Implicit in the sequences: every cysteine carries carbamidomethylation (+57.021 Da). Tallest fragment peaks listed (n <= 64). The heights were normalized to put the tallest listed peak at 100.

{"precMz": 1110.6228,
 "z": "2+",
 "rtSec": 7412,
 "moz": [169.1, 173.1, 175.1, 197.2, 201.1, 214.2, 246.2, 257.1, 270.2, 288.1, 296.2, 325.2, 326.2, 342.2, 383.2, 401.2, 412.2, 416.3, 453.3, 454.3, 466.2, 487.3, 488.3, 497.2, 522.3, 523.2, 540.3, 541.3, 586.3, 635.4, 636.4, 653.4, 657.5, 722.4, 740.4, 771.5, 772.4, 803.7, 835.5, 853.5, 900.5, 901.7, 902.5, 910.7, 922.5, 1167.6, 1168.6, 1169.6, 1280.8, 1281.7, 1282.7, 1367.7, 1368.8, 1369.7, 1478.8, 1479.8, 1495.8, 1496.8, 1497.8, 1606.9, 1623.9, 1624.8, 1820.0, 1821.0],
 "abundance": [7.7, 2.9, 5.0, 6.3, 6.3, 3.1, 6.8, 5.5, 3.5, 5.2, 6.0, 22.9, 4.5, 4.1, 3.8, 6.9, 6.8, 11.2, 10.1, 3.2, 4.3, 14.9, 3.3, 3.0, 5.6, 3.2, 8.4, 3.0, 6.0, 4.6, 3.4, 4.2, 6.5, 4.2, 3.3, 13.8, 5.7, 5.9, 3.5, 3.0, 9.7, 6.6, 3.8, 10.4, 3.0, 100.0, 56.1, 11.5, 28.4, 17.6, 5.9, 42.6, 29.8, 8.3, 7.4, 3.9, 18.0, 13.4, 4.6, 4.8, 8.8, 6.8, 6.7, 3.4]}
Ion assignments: y1+ = 175.1, y2+ = 246.2, y4+ = 416.3, y5+ = 487.3, y6+ = 586.3, y7+ = 657.5, y8+ = 771.5, y9+ = 900.5, y12+ = 1167.6, y13+ = 1280.8, y14+ = 1367.7, y15+ = 1495.8, y16+ = 1623.9, y18+ = 1820.0, y18++ = 910.7, b2+ = 201.1, b4+ = 401.2, b8+ = 853.5, y3-NH3+ = 342.2, y15-NH3+ = 1478.8, b3-H2O+ = 296.2, b4-H2O+ = 383.2, b8-H2O+ = 835.5, b9-H2O+ = 922.5, a2+ = 173.1, y5+ isotope = 488.3, y8+ isotope = 772.4, y12+ isotope = 1168.6, y13+ isotope = 1281.7, y14+ isotope = 1368.8, y15-NH3+ isotope = 1479.8, y15+ isotope = 1496.8, y16+ isotope = 1624.8, y18+ isotope = 1821.0
Best candidate: ISLSPVQQSLGPLENAVAGIAR
Estimated confidence: 99%
Precursor error: +1.7 ppm
Intensity explained: 73%
Backbone bonds with an ion: 15 of 21
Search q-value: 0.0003
Protein match: Plastid lipid-associated protein/fibrillin conserved domain-containing protein (LOC101266439, A0A3Q7HRQ8)
Residues: 272-293
Protein's organism: Solanum lycopersicum
Precursor neutral mass: 2219.231 Da
Stretches of unproven order: I1-S2, L3-S4, P5-V6, G11-L13, G19-I20

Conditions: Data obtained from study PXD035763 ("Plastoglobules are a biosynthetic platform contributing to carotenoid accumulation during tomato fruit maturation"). Derived from Solanum lycopersicum. The sample: strain: Micro-Tom; material: fruit plastoglobules. Peptides were generated by digestion with trypsin. Spectrometer: Orbitrap Exploris 480. Fragment masses are of low resolution, good to about 0.5 m/z.